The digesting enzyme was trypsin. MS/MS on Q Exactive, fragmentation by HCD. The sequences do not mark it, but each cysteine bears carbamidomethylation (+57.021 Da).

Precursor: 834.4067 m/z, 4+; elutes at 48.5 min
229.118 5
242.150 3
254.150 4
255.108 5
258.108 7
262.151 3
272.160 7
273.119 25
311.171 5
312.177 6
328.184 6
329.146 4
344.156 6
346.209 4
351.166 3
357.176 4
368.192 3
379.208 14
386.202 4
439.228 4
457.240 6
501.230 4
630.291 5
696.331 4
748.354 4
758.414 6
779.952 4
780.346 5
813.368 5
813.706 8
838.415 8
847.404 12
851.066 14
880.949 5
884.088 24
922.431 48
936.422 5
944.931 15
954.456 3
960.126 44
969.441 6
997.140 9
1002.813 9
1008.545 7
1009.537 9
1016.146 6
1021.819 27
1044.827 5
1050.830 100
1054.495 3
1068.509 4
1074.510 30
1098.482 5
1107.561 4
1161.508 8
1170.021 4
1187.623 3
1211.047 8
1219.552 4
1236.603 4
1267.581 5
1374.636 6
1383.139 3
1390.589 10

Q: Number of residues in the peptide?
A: Peptide length = 29 residues.

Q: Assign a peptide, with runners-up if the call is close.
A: LASGQIDVLVTYADARRDYEESWTSEFGR
Certainty: 0.99

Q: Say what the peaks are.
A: y3 379.208 | y6 696.331 | y8 969.441 | y9 1098.482 | y11 1390.589 | y15++ 944.931 | y15+++ 630.291 | y19++ 1170.021 | y19+++ 780.346 | y20++ 1219.552 | y20+++ 813.368 | y21+++ 851.066 | y22+++ 884.088 | y23++ 1383.139 | y23+++ 922.431 | y24+++ 960.126 | y25+++ 1002.813 | y26+++ 1021.819 | y27+++ 1050.830 | y28+++ 1074.510 | b3 272.160 | b5 457.240 | y15-NH3++ 936.422 | y19-NH3++ 1161.508 | y20-NH3++ 1211.047 | y21-NH3++ 1267.581 | y23-NH3++ 1374.636 | b3-H2O 254.150 | b4-H2O 311.171 | b5-H2O 439.228 | internal ID 229.118 | internal QI 242.150 | internal SGQ-H2O 255.108 | internal ADA 258.108 | internal SGQ 273.119 | internal IDV 328.184 | internal ASGQ 344.156 | internal QID 357.176 | internal SGQI 386.202 | y20+++ iso1 813.706

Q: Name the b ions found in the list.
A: b3 and b5.

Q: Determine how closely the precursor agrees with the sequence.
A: Theory gives m/z 834.4048; the error is then +2.2 ppm.

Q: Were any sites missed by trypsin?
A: Number missed: 2, directly after R16 and R17.